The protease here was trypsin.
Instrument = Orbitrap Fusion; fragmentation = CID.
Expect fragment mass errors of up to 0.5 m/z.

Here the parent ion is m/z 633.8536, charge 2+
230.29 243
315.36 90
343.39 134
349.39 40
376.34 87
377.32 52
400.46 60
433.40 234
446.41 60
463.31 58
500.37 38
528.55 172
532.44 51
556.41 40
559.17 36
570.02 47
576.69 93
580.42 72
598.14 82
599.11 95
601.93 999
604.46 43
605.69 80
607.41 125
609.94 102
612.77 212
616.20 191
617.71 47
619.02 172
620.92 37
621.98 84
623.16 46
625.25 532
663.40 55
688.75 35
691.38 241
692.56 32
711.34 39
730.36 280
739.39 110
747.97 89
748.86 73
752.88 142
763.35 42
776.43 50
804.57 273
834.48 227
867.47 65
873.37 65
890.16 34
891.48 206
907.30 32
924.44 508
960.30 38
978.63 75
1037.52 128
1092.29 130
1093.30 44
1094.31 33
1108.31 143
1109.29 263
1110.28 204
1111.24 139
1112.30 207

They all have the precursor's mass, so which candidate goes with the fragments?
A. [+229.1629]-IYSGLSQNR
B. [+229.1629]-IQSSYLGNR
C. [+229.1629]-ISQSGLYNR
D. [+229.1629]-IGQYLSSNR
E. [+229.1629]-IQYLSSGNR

D, i.e. [+229.1629]-IGQYLSSNR.

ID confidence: very high
Annotation: y3+ (376.34) | y4+ (463.31) | y6+ (739.39) | y7+ (867.47) | y8+ (924.44) | b1+ (343.39) | b2+ (400.46) | b3+ (528.55) | b4+ (691.38) | b5+ (804.57) | b6+ (891.48) | b7+ (978.63) | b6-H2O+ (873.37) | a1+ (315.36) | a3+ (500.37) | a4+ (663.40) | a5+ (776.43) | precursor-H2O++ (625.25) | b4+ M+1 (692.56)